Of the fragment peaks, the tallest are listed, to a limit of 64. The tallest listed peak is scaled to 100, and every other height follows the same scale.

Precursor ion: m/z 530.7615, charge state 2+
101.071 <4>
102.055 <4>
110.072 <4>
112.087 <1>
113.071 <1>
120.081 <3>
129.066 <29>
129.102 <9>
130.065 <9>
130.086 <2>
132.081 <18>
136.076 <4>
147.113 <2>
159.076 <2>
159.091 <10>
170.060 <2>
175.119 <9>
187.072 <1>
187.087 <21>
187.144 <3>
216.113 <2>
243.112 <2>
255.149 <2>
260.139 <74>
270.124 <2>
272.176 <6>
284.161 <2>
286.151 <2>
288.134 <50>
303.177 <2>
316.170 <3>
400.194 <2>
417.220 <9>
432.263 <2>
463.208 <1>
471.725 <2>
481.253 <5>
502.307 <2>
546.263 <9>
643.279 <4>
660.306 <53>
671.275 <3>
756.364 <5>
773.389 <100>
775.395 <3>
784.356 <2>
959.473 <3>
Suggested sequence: TWLNENQR - secure
Mods: none
Formula: C45H69N15O15
Theoretical neutral mass: 1059.5098 Da
Share of listed intensity explained: 70%
Bonds covered: 7 of 7
Measured neutral mass: 1059.508 Da
Termini: one end was not made by the enzyme
Order not fixed by the main ion series: none
Peak labels:
101.071 Q immonium
102.055 E immonium
112.087 R-NH3 immonium
159.091 W immonium
175.119 y1
260.139 a2
270.124 b2-H2O
286.151 y2-NH3
288.134 b2
303.177 y2
400.194 y3-NH3
417.220 y3
471.725 y7-NH3++
546.263 y4
643.279 y5-NH3
660.306 y5
756.364 y6-NH3
773.389 y6
959.473 y7

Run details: Derived from Mus musculus. The sample: material: brain. Cleavage enzyme: trypsin. Mass spectrometer: Q Exactive.